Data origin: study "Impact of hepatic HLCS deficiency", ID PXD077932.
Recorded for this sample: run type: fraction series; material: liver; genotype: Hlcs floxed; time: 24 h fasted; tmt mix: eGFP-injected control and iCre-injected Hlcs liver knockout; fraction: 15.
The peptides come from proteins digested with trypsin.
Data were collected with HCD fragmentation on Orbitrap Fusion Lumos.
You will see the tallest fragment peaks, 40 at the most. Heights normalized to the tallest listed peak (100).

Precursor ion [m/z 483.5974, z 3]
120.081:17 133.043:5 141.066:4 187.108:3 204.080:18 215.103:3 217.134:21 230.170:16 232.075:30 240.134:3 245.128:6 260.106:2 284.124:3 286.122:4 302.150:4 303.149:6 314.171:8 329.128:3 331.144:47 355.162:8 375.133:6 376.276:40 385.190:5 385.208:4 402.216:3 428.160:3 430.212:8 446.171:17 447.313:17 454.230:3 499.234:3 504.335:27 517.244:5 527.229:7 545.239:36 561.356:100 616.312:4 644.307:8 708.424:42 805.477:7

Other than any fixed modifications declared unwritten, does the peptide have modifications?
Yes. Modification entry: carbamidomethylation on C1 and a TMT 6/10/11-plex tag on K12.

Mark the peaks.
F immonium at 120.081, a1 at 133.043, VD-CO internal at 187.108, a2 at 204.080, VD internal at 215.103, PF-CO internal at 217.134, intact tag at 230.170, b2 at 232.075, PF internal at 245.128, PFG internal at 302.150, a3 at 303.149, VVD internal at 314.171, b3 at 331.144, y1 at 376.276, AVVD internal at 385.208, a4 at 402.216, b4 at 430.212, y2 at 447.313, y3 at 504.335, a5 at 517.244, b5-H2O at 527.229, b5 at 545.239, y4 at 561.356, a6 at 616.312, b6 at 644.307, y5 at 708.424, y6 at 805.477

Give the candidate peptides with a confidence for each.
1. C[Carbamidomethyl]AVVDVPFGGAK[TMT6plex]	0.99

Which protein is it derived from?
Glutamate dehydrogenase 1, mitochondrial (Glud1, P26443), residues 172 to 183.

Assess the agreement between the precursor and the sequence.
Taking 483.5972 as the calculated m/z, the error equals +0.5 ppm.

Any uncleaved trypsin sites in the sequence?
No missed cleavages.